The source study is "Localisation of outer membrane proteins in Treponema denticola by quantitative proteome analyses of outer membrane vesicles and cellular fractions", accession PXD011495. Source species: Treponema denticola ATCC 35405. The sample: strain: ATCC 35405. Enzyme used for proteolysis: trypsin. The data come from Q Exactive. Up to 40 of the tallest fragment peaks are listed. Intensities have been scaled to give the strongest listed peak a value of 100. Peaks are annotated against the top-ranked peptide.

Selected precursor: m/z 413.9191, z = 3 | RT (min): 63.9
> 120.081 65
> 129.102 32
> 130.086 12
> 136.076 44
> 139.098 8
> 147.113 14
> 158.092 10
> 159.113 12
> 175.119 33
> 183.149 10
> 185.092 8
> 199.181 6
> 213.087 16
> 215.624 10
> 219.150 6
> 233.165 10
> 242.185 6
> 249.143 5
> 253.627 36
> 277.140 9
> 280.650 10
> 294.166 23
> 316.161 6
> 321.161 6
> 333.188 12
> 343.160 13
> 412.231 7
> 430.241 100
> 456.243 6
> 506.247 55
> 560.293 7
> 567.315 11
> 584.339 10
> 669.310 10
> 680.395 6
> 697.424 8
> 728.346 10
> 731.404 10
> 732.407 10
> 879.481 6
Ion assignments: 175.119 y1 +R | 333.188 y3 +SA | 430.241 y4 +P | 215.624 y4^2 | 242.185 b2 +LK | 584.339 b5 +LDN | 697.424 b6 +L | 158.092 y1-NH3 | 316.161 y3-NH3 | 412.231 y4-H2O | 567.315 b5-NH3 | 680.395 b6-NH3 | 343.160 internal LDN | 456.243 internal LDNL
Top candidate: LKLDNLIPSAR (99%)
Modified residues: none
Chemical formula: C55H98N16O16
Precursor mass error: +0.6 ppm
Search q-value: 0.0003
Measured neutral mass: 1238.735 Da